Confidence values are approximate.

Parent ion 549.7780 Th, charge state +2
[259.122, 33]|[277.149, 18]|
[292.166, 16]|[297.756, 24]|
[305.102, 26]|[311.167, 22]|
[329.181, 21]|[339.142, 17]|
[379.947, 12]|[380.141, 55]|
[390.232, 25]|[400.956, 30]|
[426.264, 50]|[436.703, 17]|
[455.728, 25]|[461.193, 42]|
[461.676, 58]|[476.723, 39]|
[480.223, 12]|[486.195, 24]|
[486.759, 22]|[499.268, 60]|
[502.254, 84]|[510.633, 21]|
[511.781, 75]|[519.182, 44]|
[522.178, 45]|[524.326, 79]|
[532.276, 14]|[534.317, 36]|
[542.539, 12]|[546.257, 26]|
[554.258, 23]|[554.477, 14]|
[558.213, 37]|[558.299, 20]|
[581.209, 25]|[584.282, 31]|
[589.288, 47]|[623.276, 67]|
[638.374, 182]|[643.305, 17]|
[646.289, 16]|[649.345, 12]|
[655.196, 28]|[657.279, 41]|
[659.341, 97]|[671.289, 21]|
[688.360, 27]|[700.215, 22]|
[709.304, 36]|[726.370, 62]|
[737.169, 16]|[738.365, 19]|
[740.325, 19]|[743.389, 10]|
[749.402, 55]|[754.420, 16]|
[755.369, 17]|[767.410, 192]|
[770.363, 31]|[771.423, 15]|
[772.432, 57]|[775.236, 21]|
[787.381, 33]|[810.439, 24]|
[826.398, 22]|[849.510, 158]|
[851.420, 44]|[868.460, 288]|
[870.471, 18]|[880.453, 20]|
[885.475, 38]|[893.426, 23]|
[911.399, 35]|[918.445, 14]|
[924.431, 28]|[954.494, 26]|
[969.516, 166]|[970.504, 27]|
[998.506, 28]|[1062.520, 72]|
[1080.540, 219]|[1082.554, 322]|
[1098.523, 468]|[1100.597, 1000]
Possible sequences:
1) ETTENVIHR 99%
Precursor error: -4.6 ppm | Bonds covered: 7 of 8 | Source protein: 1-phosphatidylinositol-4-phosphate 5-kinase (PDIGIT_LOCUS11575, A0A9W4UPJ3)
What each peak is: 461.19 = b4; 524.33 = y4; 558.21 = b5-NH3; 638.37 = y5; 657.28 = b6-NH3; 749.40 = y6-H2O; 767.41 = y6; 770.36 = b7-NH3; 787.38 = b7; 851.42 = y7-NH3; 868.46 = y7; 924.43 = b8; 969.52 = y8

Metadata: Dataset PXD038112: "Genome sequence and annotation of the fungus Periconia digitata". The sample analysed here came from Periconia digitata. Sample conditions: strain: Y3 (CNCM I-4278); material: mycelium. Protein cleavage by trypsin. Which instrument? timsTOF Pro.